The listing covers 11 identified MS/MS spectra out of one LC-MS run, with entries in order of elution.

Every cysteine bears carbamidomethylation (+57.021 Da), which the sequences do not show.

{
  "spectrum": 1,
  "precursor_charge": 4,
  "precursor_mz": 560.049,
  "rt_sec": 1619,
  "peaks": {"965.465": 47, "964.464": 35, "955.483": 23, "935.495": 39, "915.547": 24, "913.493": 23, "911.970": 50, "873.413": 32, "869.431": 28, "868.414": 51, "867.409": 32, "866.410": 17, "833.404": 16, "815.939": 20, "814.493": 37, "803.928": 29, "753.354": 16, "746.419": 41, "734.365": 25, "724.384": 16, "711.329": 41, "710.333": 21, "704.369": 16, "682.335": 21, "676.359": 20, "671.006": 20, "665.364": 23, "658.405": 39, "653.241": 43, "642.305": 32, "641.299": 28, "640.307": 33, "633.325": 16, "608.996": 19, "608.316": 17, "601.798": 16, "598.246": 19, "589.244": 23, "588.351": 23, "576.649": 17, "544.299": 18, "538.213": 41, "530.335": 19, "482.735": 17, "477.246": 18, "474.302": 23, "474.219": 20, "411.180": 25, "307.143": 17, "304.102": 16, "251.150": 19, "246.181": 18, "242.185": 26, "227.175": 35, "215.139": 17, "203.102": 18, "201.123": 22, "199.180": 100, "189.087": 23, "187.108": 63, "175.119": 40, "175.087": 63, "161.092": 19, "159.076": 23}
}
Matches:
* LLTSSEDYGKDLTGVQNLRK, 0.90
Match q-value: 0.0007; Measured neutral mass: 2236.167 Da
Matched peaks: a2+ = 199.180; y16++ = 911.970; y13++ = 746.419; y5+ = 658.405; y7+ = 814.493; b2+ = 227.175; y14++ = 803.928; y8+ = 915.547; y17++ = 955.483; y18+++ = 671.006; y4+ = 530.335; y16+++ = 608.316

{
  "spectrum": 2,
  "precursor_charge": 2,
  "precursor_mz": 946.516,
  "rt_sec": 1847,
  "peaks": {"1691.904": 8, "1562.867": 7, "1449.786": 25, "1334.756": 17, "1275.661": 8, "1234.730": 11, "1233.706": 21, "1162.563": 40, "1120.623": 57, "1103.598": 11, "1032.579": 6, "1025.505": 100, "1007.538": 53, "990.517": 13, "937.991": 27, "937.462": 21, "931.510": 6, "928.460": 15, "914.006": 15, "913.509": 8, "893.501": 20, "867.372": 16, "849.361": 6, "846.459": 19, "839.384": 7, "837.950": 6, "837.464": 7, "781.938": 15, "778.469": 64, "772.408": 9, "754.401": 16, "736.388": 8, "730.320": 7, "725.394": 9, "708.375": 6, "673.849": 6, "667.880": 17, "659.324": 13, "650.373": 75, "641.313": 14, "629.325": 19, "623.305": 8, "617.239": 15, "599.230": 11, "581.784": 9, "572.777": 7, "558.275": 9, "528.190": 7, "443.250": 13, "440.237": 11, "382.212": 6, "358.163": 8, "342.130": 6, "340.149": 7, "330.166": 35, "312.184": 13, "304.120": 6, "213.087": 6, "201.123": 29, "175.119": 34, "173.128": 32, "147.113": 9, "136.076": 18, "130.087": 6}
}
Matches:
* TVELDTLLNDKPIQHR, 0.99
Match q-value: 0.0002; Measured neutral mass: 1891.017 Da
Matched peaks: y5+ = 650.373; y6+ = 778.469; y9+ = 1120.623; y8+ = 1007.538; b3+ = 330.166; y1+ = 175.119; a2+ = 173.128; b2+ = 201.123; y12+ = 1449.786; y10+ = 1233.706; y7+ = 893.501; y14++ = 846.459; y11+ = 1334.756; y11++ = 667.880; b7-H2O+ = 754.401; y13++ = 781.938; b6-H2O+ = 641.313; b6+ = 659.324; b4+ = 443.250; y8-NH3+ = 990.517; y3+ = 440.237; y9-NH3+ = 1103.598; b7+ = 772.408; b5+ = 558.275; y12++ = 725.394; y14+ = 1691.904; int(ELD) = 358.163; y13+ = 1562.867; int(ELD-H2O) = 340.149; y14-NH3++ = 837.950

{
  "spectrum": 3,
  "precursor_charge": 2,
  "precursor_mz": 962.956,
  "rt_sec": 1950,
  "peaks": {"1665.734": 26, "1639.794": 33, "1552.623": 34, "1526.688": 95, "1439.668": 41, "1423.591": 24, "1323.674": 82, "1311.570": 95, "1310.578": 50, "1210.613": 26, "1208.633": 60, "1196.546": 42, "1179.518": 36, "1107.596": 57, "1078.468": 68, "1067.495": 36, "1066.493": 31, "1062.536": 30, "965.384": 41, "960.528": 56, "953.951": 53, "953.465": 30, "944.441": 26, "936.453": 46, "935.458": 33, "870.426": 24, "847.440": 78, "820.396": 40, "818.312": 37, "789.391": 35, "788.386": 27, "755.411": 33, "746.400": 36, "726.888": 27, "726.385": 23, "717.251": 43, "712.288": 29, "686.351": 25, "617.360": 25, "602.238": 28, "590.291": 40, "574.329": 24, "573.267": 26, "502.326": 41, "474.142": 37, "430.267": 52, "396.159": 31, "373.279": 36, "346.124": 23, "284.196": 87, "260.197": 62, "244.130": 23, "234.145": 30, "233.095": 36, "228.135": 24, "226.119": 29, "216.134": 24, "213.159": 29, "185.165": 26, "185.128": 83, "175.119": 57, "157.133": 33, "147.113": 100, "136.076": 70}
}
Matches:
* AGDDDKDTFLTEDELIK, 0.99
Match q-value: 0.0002; Measured neutral mass: 1923.897 Da
Matched peaks: y1+ = 147.113; y11+ = 1323.674; y7+ = 847.440; b10+ = 1078.468; y2+ = 260.197; y10+ = 1208.633; y9+ = 1107.596; y8+ = 960.528; precursor-H2O++ = 953.951; y4+ = 502.326; b9+ = 965.384; b8+ = 818.312; b5+ = 474.142; y6+ = 746.400; y3+ = 373.279; b11+ = 1179.518; b14+ = 1552.623; b13++ = 712.288; b6+ = 602.238; y12++ 13C = 726.888; b15+ = 1665.734; y5+ = 617.360; b13+ = 1423.591; int(TED) = 346.124; y12++ = 726.385

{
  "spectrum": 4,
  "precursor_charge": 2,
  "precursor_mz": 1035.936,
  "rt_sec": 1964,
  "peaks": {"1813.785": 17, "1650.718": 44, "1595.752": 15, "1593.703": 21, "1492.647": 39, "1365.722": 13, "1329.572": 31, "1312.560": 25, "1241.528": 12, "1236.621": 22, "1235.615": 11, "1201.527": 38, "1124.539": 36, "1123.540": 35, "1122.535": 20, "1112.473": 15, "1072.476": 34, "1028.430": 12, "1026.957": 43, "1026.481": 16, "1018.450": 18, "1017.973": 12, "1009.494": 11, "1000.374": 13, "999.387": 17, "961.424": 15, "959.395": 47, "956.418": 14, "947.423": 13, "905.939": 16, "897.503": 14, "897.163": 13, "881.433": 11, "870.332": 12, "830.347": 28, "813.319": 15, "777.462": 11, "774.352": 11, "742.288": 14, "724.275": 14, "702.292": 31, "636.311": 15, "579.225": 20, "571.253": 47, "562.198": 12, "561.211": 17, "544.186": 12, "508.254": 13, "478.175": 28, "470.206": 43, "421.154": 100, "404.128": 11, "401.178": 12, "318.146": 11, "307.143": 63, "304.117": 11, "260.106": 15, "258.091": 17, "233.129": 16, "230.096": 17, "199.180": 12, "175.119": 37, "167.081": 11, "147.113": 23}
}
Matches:
* CPYGTYQEIEQMTYCK, 0.99
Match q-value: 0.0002; Measured neutral mass: 2069.857 Da
Matched peaks: b3+ = 421.154; y2+ = 307.143; y4+ = 571.253; y7+ = 959.395; y13+ = 1650.718; y3+ = 470.206; y11+ = 1492.647; y9+ = 1201.527; y8+ = 1072.476; y5+ = 702.292; y10+ = 1329.572; y6+ = 830.347; b4+ = 478.175; y10-NH3+ = 1312.560; y1+ = 147.113; y12+ = 1593.703; b5+ = 579.225; a2+ = 230.096; b2+ = 258.091; y14+ = 1813.785; b5-H2O+ = 561.211; b8+ = 999.387; b9+ = 1112.473; y6-NH3+ = 813.319; b6+ = 742.288; b6-H2O+ = 724.275; b10+ = 1241.528; b7+ = 870.332; int(PYG) = 318.146
Probable second peptide in the scan: MQTNDDKINQMIQFADR [z=2] - y1+ = 175.119; b2+ = 260.106; y4+ = 508.254; y5+ = 636.311; y9+ = 1122.535; y10+ = 1235.615

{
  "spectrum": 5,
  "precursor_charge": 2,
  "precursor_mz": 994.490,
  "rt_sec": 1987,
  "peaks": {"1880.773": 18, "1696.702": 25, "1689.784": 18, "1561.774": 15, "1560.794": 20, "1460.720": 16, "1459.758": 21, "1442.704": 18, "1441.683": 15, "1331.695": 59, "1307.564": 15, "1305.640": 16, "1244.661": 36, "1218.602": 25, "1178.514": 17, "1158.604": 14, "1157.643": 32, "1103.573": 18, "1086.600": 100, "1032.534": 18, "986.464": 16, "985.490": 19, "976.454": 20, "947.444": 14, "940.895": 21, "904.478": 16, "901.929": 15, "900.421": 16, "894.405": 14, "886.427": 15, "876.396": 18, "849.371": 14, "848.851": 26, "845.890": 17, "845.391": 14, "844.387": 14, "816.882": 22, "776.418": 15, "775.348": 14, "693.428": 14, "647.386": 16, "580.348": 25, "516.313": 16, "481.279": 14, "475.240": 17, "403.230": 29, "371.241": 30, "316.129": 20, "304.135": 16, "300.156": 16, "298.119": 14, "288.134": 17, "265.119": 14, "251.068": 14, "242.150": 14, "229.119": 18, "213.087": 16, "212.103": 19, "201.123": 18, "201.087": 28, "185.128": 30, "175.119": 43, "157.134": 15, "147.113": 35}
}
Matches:
* ALQNTEVSDGSPLCLEVR, 0.90
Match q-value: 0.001; Measured neutral mass: 1986.965 Da
Matched peaks: y1+ = 175.119; b2+ = 185.128; y3+ = 403.230; precursor-H2O++ = 985.490; y13-H2O+ = 1442.704; y13+ = 1460.720; y4+ = 516.313; y14+ = 1561.774; a2+ = 157.134

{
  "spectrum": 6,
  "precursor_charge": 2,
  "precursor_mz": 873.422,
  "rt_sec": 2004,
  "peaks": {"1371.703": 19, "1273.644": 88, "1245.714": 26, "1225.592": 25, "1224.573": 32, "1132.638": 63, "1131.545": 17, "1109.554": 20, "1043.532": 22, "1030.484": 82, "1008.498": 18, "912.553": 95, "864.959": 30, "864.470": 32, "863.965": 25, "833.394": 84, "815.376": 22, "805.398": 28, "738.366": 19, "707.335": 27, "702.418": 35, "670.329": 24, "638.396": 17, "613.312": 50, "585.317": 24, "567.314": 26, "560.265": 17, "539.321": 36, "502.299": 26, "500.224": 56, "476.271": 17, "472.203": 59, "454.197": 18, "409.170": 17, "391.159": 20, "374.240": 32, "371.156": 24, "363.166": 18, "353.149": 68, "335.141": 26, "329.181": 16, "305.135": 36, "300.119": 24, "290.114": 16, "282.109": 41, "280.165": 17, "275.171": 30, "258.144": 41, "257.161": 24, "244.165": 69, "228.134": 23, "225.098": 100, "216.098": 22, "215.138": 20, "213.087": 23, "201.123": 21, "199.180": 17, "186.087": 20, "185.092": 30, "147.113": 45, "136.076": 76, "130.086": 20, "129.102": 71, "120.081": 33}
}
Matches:
* GSYTLDTGNVFDTEVK, 0.90
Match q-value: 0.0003; Measured neutral mass: 1744.829 Da
Matched peaks: immonium Y = 136.076; y1-H2O+ = 129.102; y1+ = 147.113; immonium F = 120.081; y11+ = 1224.573; y10+ = 1109.554; y1-NH3+ = 130.086; b4-H2O+ = 391.159; y6+ = 738.366; y9+ = 1008.498; y4+ = 476.271; b4+ = 409.170; b3-H2O+ = 290.114
Probable second peptide in the scan: DPSATPGGELIFGGSDPK [z=2] - b2+ = 213.087; y2+ = 244.165; b3+ = 300.119; b4+ = 371.156; b5+ = 472.203; y6+ = 560.265; y7+ = 707.335; y13+ = 1273.644

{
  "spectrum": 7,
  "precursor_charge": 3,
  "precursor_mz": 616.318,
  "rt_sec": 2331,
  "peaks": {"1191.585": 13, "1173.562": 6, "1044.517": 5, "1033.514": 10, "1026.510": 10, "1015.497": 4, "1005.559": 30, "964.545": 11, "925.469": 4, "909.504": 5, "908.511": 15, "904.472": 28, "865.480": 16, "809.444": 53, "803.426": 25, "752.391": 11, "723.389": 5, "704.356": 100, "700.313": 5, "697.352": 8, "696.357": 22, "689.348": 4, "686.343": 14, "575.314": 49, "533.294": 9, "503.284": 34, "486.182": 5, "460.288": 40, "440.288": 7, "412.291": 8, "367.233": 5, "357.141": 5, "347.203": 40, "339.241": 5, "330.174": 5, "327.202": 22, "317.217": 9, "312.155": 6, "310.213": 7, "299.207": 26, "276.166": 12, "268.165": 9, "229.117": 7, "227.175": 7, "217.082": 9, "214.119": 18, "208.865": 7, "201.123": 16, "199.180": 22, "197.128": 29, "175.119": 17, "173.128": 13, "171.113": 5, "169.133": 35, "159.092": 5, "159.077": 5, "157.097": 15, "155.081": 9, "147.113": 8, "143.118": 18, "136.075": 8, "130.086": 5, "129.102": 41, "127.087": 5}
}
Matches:
* GVGIISEGTETVEDIATR, 0.99
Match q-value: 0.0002; Measured neutral mass: 1845.932 Da
Matched peaks: y6+ = 704.356; y5+ = 575.314; a2+ = 129.102; y4+ = 460.288; y3+ = 347.203; y8+ = 904.472; a4+ = 299.207; y7+ = 803.426; b4+ = 327.202; b3+ = 214.119; int(GI-CO) = 143.118; y1+ = 175.119; int(IS) = 201.123; b2+ = 157.097; y6-H2O+ = 686.343; y11+ = 1191.585; int(IS-CO) = 173.128; y2+ = 276.166; y9+ = 1033.514; b11-H2O+ = 1026.510; int(SE) = 217.082; a5+ = 412.291; b5+ = 440.288; int(VE) = 229.117; int(GT) = 159.077; y3-NH3+ = 330.174; b11+ = 1044.517; int(GI) = 171.113; y9-H2O+ = 1015.497; b10-H2O+ = 925.469
Probable second peptide in the scan: LLPVLYTDGLK [z=2] - y1+ = 147.113; b2+ = 227.175; y3+ = 317.217; y5+ = 533.294; y6+ = 696.357; y7+ = 809.444; y8+ = 908.511; y9+ = 1005.559

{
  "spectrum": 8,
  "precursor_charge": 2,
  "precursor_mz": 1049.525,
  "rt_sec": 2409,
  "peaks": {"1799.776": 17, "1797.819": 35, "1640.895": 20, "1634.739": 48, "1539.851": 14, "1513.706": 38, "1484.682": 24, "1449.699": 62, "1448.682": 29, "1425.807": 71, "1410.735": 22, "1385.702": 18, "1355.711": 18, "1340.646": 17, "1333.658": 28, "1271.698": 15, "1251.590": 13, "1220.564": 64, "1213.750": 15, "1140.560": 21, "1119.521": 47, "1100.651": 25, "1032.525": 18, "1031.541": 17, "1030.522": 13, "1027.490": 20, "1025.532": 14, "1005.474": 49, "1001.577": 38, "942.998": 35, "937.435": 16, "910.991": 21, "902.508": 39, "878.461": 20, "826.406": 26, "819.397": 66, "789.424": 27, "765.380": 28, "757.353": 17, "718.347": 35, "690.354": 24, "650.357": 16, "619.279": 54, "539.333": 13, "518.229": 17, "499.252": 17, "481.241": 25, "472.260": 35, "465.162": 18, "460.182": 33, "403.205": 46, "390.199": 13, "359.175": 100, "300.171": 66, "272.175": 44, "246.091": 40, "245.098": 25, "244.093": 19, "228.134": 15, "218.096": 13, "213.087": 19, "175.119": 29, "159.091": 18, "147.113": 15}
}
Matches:
* NMIILPEM[+15.9949]IGSM[+15.9949]VGVYNGK, 0.90
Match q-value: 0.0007; Measured neutral mass: 2097.035 Da
Matched peaks: b3+ = 359.175; y14-CH4SO+ = 1449.699; b2+ = 246.091; y14+ = 1513.706; b4+ = 472.260; y4+ = 481.241; y10+ = 1027.490; y14++ = 757.353; y1+ = 147.113; a2+ = 218.096

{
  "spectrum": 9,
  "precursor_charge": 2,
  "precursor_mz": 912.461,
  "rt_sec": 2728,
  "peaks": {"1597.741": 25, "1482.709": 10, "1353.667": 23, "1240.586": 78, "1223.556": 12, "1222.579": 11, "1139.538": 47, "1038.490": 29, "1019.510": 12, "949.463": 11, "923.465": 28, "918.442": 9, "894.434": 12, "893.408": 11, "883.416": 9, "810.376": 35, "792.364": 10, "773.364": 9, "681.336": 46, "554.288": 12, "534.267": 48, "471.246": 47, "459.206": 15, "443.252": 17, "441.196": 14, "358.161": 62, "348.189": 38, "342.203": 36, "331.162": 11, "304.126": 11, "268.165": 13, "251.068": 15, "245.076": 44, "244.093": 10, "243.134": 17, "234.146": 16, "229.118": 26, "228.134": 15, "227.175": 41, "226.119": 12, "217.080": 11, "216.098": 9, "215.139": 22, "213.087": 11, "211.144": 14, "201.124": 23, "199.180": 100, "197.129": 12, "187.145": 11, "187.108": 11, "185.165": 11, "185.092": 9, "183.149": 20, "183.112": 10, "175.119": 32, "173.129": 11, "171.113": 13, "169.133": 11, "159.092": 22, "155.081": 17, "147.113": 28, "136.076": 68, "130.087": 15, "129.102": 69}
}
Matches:
* LIDELTTDIEFWNSK, 0.90
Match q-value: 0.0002; Measured neutral mass: 1822.907 Da
Matched peaks: a2+ = 199.180; y10+ = 1240.586; y1-H2O+ = 129.102; int(IDE) = 358.161; y4+ = 534.267; b4+ = 471.246; y9+ = 1139.538; y5+ = 681.336; int(DE) = 245.076; b2+ = 227.175; y3+ = 348.189; b3+ = 342.203; y6+ = 810.376; y8+ = 1038.490; y1+ = 147.113; y7+ = 923.465; int(ID) = 229.118; y13+ = 1597.741; int(ID-CO) = 201.124; y11+ = 1353.667; int(LT) = 215.139; immonium W = 159.092; a4+ = 443.252; int(EL) = 243.134; y2+ = 234.146; int(DELT) = 459.206; y1-NH3+ = 130.087; y10-NH3+ = 1223.556; int(LT-H2O) = 197.129; y3-NH3+ = 331.162; int(TD) = 217.080; y10-H2O+ = 1222.579; int(LT-CO) = 187.145; y6-H2O+ = 792.364; y12+ = 1482.709

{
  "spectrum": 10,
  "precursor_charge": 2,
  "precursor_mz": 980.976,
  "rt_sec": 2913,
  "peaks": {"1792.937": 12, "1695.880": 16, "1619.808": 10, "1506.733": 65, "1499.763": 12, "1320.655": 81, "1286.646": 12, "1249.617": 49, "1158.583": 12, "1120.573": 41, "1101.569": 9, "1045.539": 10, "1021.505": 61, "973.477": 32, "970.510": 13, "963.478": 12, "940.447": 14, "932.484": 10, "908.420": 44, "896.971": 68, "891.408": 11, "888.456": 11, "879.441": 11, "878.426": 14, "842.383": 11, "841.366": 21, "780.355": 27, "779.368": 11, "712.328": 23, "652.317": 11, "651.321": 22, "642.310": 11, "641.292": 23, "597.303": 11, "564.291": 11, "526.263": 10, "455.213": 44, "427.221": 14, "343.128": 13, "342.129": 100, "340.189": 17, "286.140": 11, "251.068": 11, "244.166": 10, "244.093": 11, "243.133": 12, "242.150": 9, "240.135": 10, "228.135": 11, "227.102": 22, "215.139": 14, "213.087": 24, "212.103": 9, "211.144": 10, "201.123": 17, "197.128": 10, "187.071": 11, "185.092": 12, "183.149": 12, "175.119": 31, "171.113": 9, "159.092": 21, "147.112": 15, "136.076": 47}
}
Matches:
* DPELWAEVLQESNQFR, 0.99
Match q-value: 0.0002; Measured neutral mass: 1959.937 Da
Matched peaks: b3+ = 342.129; y11+ = 1320.655; y12+ = 1506.733; y8+ = 1021.505; y10+ = 1249.617; y7+ = 908.420; b4+ = 455.213; y9+ = 1120.573; y1+ = 175.119; y6+ = 780.355; b2+ = 213.087; b5+ = 641.292; b6+ = 712.328; y5+ = 651.321; int(PE) = 227.102; b7+ = 841.366; immonium W = 159.092; int(PEL) = 340.189; int(EL-CO) = 215.139; b8+ = 940.447; a4+ = 427.221; a2+ = 185.092; int(EL) = 243.133; int(PELWA) = 597.303; y4+ = 564.291; y11-NH3++ = 652.317; y13+ = 1619.808; int(PELW) = 526.263; int(LQ) = 242.150

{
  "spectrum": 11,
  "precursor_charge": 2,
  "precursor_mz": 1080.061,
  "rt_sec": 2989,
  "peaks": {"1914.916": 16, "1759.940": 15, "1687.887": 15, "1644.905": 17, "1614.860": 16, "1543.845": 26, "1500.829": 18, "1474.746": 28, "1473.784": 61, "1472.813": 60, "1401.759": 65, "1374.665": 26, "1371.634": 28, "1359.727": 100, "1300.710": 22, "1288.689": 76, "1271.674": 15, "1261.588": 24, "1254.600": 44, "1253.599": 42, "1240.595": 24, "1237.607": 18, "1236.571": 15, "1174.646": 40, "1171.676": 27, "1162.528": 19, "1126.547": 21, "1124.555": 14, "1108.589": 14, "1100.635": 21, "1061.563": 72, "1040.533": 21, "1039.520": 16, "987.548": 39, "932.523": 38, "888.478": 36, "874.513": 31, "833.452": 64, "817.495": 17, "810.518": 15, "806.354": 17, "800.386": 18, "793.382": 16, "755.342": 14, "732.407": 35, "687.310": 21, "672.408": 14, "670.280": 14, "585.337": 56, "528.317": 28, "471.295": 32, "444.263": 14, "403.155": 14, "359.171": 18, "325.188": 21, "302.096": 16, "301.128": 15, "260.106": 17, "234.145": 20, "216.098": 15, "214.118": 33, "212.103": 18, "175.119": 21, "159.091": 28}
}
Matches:
* FPNITIVIVDLQGETNEEK, 0.90
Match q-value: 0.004; Measured neutral mass: 2158.107 Da
Matched peaks: y12+ = 1374.665; y11+ = 1261.588; y10+ = 1162.528; b3+ = 359.171; y7+ = 806.354; y15+ = 1687.887

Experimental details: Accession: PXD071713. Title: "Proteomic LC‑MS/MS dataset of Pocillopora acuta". Derived from Pocillopora acuta. Conditions of this sample: material: whole larvae (pool of 10); time: stage 4 settler. Enzyme used for proteolysis: trypsin. Acquisition: HCD on Q Exactive HF.